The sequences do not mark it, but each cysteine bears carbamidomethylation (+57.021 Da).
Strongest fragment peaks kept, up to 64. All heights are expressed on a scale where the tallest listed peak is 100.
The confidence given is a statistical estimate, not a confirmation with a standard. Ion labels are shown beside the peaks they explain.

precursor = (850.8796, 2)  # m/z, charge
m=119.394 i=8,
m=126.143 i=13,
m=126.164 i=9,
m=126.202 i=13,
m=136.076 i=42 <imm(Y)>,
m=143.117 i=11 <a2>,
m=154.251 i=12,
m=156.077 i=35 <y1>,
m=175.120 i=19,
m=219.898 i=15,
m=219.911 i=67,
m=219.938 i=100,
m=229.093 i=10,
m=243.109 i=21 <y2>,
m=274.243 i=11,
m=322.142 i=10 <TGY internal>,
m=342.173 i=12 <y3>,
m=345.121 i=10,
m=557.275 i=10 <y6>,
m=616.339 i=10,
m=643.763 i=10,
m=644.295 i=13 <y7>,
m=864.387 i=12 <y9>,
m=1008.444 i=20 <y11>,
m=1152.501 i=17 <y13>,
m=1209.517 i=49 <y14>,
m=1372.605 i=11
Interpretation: VATGYGGSGSGYSSGAVSH
Confidence in the match: firm
Backbone bonds with an ion: 9 of 18; Organism: Drosophila melanogaster; Precursor neutral mass: 1699.745 Da

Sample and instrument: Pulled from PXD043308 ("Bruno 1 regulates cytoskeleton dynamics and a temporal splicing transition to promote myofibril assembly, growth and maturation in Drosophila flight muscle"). Sample species: Drosophila melanogaster. Sample details: material: flight muscle. Enzyme used for proteolysis: trypsin. Instrument and fragmentation method: Q Exactive HF, HCD.